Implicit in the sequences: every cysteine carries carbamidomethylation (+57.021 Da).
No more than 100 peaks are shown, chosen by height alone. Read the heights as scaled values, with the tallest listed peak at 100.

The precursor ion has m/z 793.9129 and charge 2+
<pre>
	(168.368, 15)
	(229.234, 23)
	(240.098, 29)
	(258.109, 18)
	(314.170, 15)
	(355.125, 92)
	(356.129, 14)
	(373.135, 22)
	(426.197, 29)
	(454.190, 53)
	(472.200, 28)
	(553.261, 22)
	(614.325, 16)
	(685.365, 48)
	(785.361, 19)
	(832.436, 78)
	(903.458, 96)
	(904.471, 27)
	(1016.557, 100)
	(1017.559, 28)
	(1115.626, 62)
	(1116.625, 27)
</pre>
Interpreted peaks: 614.325: y6, 685.365: y7 +A, 832.436: y8 +F, 903.458: y9 +A, 1016.557: y10 +I, 1115.626: y11 +V, 258.109: b2 +EQ, 373.135: b3 +D, 472.200: b4 +V, 240.098: b2-18, 355.125: b3-18, 454.190: b4-18, 553.261: b5-18, 314.170: int DVV, 356.129: b3-18 M+1, 1017.559: y10 M+1, 1116.625: y11 M+1
Putative IDs:
1. EQDVVIAFASALN[Ammonia-loss]AR: 0.70

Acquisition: The biological material was derived from Caenorhabditis elegans. Enzyme used for proteolysis: trypsin. MS instrument: Q Exactive HF | fragmentation: HCD.